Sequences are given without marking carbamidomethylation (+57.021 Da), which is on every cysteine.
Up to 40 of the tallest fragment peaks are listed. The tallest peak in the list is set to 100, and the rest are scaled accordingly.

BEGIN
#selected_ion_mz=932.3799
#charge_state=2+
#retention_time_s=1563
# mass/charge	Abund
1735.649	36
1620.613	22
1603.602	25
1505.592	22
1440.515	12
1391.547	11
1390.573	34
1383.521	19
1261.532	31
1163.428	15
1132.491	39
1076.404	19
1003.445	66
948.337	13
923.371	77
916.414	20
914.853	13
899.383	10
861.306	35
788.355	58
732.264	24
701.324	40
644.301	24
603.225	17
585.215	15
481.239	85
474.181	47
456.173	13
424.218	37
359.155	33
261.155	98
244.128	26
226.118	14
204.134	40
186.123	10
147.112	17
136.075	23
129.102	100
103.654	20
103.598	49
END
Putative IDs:
- KDDDEEESQSGYGYGGK	almost certain
Calculated mass: 1862.7442 Da
Matched intensity: 92%
Bond coverage: 16 of 16
Protein: Uncharacterized protein (AXG93_1998s1250, A0A176VPV7)
Position in protein: 209-225
Taxon: Marchantia polymorpha
Observed mass: 1862.745 Da
Peaks accounted for: 129.10 -> y1-H2O, 261.16 -> y3, 481.24 -> y5, 923.37 -> precursor-H2O++, 1003.45 -> y10, 788.36 -> y8, 474.18 -> b4, 701.32 -> y7, 204.13 -> y2, 1132.49 -> y11, 424.22 -> y4, 1735.65 -> y16, 861.31 -> b7, 1390.57 -> y13, 359.16 -> b3, 1261.53 -> y12, 244.13 -> b2, 1603.60 -> b14, 644.30 -> y6, 732.26 -> b6, 136.08 -> imm. Y, 1505.59 -> y14, 1620.61 -> y15, 916.41 -> y9, 1076.40 -> b9, 1383.52 -> b12, 603.23 -> b5, 147.11 -> y1, 1163.43 -> b10, 585.22 -> b5-H2O, 226.12 -> b2-H2O, 948.34 -> b8, 456.17 -> b4-H2O, 899.38 -> y9-NH3, 186.12 -> y2-H2O

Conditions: The specimen is from Marchantia polymorpha. Experimental condition: run type: fraction series; material: thallus with rhizoids; pooled conditions: Tak-1, Tak-2, Mpfer-1, Mpmri-1; extract: strong cation exchange fractionation; fraction: SCX fraction 5. Digestion was done with trypsin. The instrument was Q Exactive Plus, and the fragmentation method was HCD.